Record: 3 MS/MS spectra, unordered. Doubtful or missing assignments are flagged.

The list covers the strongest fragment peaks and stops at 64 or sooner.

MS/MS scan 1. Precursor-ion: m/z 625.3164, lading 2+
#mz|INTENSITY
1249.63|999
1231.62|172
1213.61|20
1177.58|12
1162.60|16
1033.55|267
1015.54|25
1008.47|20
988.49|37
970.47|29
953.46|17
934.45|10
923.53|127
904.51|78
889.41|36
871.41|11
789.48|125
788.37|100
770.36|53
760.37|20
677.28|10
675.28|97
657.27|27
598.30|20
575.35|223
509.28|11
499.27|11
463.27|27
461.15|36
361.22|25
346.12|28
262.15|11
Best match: SEEDK[hydroxyisobutyryl]LTVSR
Conf.: very likely
Peak identities:
262.15,y2
346.12,b3
361.22,y3
461.15,b4
575.35,y5
657.27,b5-H2O
675.28,b5
760.37,a6
770.36,b6-H2O
788.37,b6
789.48,y6
871.41,b7-H2O
889.41,b7
904.51,y7
970.47,b8-H2O
988.49,b8
1015.54,y8-H2O
1033.55,y8
1162.60,y9
1249.63,parent

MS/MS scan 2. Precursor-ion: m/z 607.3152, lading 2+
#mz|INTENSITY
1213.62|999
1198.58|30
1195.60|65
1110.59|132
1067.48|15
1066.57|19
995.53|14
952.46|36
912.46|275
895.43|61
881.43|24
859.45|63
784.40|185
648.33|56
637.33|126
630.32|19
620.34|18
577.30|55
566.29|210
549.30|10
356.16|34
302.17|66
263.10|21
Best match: TK[Lactyl]QFAPIHAE
Conf.: very likely
Peak identities:
302.17,b2
356.16,y3
549.30,a4
566.29,y5
577.30,b4
620.34,a5
630.32,b5-H2O
637.33,y6
648.33,b5
784.40,y7
895.43,y8-NH3
912.46,y8
995.53,b8
1066.57,b9
1213.62,parent

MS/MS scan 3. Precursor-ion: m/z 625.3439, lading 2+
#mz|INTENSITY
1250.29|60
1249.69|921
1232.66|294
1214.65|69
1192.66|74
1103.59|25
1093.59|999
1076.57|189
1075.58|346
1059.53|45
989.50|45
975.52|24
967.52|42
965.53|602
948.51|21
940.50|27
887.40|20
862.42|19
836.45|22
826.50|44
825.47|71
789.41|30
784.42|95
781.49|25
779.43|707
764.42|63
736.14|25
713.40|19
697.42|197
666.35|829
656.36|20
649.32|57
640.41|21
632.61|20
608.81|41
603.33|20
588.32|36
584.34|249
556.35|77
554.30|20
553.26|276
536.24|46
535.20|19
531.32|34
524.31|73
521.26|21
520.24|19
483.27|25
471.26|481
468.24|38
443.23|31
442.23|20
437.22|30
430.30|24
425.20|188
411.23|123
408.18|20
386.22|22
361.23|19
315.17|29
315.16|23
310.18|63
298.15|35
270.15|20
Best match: GVQK[Carboxymethyl]ILQDYK
Conf.: likely
Peak identities:
310.18,y2
315.16,int QK[Carboxymethyl]
408.18,y3-NH3
425.20,y3
471.26,b4
483.27,y7²⁺
536.24,y4-NH3
553.26,y4
556.35,a5
584.34,b5
588.32,y9-NH3²⁺
649.32,y5-NH3
666.35,y5
697.42,b6
779.43,y6
940.50,b8
948.51,y7-NH3
965.53,y7
1075.58,y8-H2O
1076.57,y8-NH3
1093.59,y8
1192.66,y9
1249.69,parent

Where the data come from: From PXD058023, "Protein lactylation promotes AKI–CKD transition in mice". The material is from Mus musculus. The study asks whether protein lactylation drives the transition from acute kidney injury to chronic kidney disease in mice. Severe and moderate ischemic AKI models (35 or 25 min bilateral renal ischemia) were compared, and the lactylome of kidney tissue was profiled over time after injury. The digesting enzyme was trypsin. Which instrument? timsTOF Pro. Peaks come from MaxQuant's processed lists, in which most multiply charged fragments are given as 1+.